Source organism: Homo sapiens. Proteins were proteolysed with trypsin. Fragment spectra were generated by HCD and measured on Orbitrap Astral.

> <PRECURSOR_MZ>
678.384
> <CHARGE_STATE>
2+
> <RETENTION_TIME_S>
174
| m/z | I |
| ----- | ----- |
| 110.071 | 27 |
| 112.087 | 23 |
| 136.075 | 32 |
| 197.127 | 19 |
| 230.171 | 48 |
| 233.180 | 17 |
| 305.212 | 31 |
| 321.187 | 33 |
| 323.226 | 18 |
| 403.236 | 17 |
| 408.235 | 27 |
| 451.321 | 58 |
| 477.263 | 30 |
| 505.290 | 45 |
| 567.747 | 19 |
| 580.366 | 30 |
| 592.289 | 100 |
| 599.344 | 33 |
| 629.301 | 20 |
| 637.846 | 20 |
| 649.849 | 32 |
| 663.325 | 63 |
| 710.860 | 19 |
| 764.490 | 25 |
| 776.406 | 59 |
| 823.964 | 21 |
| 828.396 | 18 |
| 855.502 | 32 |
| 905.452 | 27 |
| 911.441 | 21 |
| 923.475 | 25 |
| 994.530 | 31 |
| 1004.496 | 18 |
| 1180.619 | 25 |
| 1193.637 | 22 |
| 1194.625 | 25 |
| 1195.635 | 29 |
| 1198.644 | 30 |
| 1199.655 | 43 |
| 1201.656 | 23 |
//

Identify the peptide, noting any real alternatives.
1. [TMTpro]-GDDALEK[TMTpro], 99%

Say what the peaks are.
592.289: b3
663.325: b4
776.406: b5
451.321: y1
305.212: intact tag
994.530: y6
477.263: b2
580.366: y2
905.452: b6
764.490: y4

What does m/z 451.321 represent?
m/z 451.321 is identified as y1, representing the last residue (K), charge 1+.